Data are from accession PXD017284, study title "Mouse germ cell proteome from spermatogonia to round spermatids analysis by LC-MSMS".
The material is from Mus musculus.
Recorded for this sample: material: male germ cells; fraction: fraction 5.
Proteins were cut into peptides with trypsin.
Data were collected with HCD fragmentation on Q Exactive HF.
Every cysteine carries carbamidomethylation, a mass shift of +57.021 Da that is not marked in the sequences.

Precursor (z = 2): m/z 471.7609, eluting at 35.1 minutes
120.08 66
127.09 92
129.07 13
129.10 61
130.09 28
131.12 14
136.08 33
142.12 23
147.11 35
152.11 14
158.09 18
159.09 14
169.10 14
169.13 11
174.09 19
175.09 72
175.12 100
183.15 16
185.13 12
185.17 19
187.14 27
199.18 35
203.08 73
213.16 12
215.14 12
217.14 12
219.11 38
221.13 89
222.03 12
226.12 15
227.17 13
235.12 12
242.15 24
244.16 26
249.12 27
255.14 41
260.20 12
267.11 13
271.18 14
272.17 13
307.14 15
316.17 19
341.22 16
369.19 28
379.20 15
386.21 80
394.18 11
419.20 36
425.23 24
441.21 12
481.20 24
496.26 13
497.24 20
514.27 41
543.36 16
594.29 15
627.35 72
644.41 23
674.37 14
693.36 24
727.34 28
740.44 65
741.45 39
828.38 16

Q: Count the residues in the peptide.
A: 8 residues in total.

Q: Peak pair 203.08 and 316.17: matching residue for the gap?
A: gap=113.09; residue=leucine or isoleucine (L/I); residue mass=113.08

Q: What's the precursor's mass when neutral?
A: 941.507 Da, obtained as 2 × (m/z − 1.00728).

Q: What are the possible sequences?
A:
1. AMLLQPNR - high

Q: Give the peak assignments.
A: 175.12 y_1, 386.21 y_3, 203.08 b_2, 627.35 y_5, 175.09 a_2, 740.44 y_6, 514.27 y_4, 369.19 y_3-NH3, 497.24 y_4-NH3, 316.17 b_3, 158.09 y_1-NH3, 496.26 y_4-H2O

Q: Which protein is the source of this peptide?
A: ADP-ribosylhydrolase ARH1 (Adprh, P54923), residues 112 to 119.

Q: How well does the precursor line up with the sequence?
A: The m/z should be 471.7631 in theory, so the error is -4.7 ppm.

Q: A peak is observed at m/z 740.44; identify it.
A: That's y_6 at m/z 740.44, in other words the last 6 residues (LLQPNR), charge 1+.